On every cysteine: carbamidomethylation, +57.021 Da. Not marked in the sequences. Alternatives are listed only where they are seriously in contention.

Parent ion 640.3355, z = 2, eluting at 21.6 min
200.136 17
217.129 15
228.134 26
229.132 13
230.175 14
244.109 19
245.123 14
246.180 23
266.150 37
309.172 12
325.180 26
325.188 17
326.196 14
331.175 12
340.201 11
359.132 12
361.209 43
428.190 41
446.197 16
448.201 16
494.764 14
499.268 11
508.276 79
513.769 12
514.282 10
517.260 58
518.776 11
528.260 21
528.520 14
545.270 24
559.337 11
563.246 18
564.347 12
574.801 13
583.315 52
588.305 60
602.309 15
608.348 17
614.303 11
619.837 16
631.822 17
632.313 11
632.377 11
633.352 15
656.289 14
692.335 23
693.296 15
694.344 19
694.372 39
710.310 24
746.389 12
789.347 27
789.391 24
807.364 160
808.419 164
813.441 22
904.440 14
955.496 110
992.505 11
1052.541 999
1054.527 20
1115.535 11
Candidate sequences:
1. NLPFNSVFDVK (confidence 0.99)
Modified residues: none | Chemical formula: C60H90N14O17 | Precursor mass error: -3.4 ppm | Share of listed intensity explained: 63% | Backbone bonds with an ion: 8 of 10 | Measured neutral mass: 1278.656 Da
Annotation: {"246.180": "y2", "361.209": "y3", "508.276": "y4", "694.372": "y6", "808.419": "y7", "955.496": "y8", "1052.541": "y9", "583.315": "y10++", "228.134": "b2", "325.188": "b3", "574.801": "y10-NH3++", "1115.535": "b10-H2O", "200.136": "a2", "631.822": "precursor-NH3++", "545.270": "int(PFNSV)", "692.335": "int(PFNSVF)"}

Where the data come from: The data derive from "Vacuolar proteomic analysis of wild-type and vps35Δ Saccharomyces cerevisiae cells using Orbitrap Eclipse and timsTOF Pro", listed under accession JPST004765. Organism of origin: Saccharomyces cerevisiae. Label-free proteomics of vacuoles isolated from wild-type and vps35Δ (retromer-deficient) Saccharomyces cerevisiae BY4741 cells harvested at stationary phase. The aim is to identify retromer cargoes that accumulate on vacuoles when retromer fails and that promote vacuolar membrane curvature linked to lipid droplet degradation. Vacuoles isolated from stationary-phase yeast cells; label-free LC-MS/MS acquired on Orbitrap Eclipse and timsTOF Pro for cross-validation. Conditions of this sample: strain: BY4741; material: isolated vacuoles; genotype: wild type; time: stationary phase. Digestion protease: trypsin.